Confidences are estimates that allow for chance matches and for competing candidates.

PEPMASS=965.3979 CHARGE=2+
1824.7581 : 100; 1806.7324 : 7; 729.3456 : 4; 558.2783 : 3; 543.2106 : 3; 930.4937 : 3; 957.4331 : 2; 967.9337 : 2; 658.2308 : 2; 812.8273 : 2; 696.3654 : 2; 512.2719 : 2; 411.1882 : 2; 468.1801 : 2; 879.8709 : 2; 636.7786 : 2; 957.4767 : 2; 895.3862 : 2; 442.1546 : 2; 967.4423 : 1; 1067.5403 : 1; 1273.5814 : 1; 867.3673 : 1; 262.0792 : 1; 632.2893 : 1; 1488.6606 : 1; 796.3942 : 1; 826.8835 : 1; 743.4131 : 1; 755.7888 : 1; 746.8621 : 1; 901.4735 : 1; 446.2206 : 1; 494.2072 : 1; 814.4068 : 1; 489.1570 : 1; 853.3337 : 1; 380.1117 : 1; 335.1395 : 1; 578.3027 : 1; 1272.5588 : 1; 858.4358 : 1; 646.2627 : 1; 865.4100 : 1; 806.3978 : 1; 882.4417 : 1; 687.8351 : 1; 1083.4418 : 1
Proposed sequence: YDYTDPDYEYTDLEK - 60%
Labelled peaks:
1824.7581 : 100 = ?; 1806.7324 : 7 = ?; 729.3456 : 4 = ?; 558.2783 : 3 = ?; 543.2106 : 3 = b4; 930.4937 : 3 = ?; 957.4331 : 2 = ?; 967.9337 : 2 = ?; 658.2308 : 2 = b5; 812.8273 : 2 = ?; 696.3654 : 2 = ?; 512.2719 : 2 = ?; 411.1882 : 2 = ?; 468.1801 : 2 = ?; 879.8709 : 2 = ?; 636.7786 : 2 = y10++; 957.4767 : 2 = ?; 895.3862 : 2 = ?; 442.1546 : 2 = b3; 967.4423 : 1 = ?; 1067.5403 : 1 = ?; 1273.5814 : 1 = ?; 867.3673 : 1 = ?; 262.0792 : 1 = ?; 632.2893 : 1 = ?; 1488.6606 : 1 = y12; 796.3942 : 1 = ?; 826.8835 : 1 = ?; 743.4131 : 1 = ?; 755.7888 : 1 = ?; 746.8621 : 1 = ?; 901.4735 : 1 = ?; 446.2206 : 1 = ?; 494.2072 : 1 = ?; 814.4068 : 1 = ?; 489.1570 : 1 = ?; 853.3337 : 1 = ?; 380.1117 : 1 = ?; 335.1395 : 1 = ?; 578.3027 : 1 = ?; 1272.5588 : 1 = y10; 858.4358 : 1 = ?; 646.2627 : 1 = ?; 865.4100 : 1 = ?; 806.3978 : 1 = ?; 882.4417 : 1 = ?; 687.8351 : 1 = ?; 1083.4418 : 1 = ?

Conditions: Sampled organism(s): Mus musculus. Recorded for this sample: material: sperm from caudal epididymis; time: 8 weeks old; multiplexed genotypes: Tmem232 knockout and wild type. Proteolysis was carried out with trypsin. MS used: timsTOF Pro. Fragments with a clear isotope pattern were recalculated as singly charged ions.